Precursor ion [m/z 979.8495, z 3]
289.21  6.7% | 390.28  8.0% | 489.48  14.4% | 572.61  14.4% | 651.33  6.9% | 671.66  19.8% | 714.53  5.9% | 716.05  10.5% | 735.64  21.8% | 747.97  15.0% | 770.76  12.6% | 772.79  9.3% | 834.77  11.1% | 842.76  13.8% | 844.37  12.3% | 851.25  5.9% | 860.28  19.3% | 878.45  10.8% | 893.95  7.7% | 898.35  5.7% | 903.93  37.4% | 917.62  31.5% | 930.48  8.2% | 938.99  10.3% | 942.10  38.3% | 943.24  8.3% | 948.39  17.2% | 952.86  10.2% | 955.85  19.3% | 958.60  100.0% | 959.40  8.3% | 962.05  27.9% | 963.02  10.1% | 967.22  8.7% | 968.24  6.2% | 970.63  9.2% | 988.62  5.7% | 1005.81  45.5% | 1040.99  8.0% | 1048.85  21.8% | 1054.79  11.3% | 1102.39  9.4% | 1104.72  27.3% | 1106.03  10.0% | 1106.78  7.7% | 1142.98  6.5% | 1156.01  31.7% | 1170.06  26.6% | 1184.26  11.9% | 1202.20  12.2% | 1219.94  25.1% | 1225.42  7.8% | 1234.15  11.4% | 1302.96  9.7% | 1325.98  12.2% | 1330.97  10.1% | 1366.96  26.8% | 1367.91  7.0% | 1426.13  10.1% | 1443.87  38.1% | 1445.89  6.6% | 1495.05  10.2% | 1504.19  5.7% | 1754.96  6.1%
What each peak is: 289.21 = y3; 390.28 = y4; 489.48 = y5; 735.64 = y7; 834.77 = y8; 1005.81 = y10; 1104.72 = y11; 1219.94 = y12; 1366.96 = y13; 1495.05 = y14; 747.97 = y14++; 1754.96 = y16; 878.45 = y16++; 1048.85 = y19++; 1170.06 = y21++; 903.93 = y24+++; 714.53 = b6; 842.76 = b7; 955.85 = b8; 1054.79 = b9; 1330.97 = b11; 1443.87 = b12; 860.28 = b14++; 917.62 = b15++; 967.22 = b16++; 1102.39 = b19++; 988.62 = y10-NH3; 1426.13 = b12-H2O; 851.25 = b14-H2O++; 1142.98 = b20-H2O++; 572.61 = a5; 1302.96 = a11; 942.10 = y17++ or y25+++; 1367.91 = y13 iso1
Assignment: LDLEENKIVEFIKFDVGNVVM(ox)VTGGR [0.99]
Formula: C131H213N33O41S; Monoisotopic mass: 2936.5317 Da; Precursor error: -1.7 ppm; Matched intensity: 58%; Cleavages seen: 18 of 25; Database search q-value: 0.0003; Stretches of unproven order: L1-D2, L3-E5, G17-N18, V20-M21, G24-R26

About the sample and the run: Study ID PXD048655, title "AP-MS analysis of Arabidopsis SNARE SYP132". The sample under study is from Arabidopsis thaliana. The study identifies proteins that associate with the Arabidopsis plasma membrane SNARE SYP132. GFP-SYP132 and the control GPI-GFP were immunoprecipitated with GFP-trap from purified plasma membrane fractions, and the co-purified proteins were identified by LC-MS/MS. The sample: material: plasma membrane fraction, GFP-trap co-immunoprecipitate. Protease for the digest: trypsin. The spectra come from LTQ Orbitrap Elite, and fragmentation was by CID. Low-resolution MS/MS; allow 0.5 m/z on fragment masses.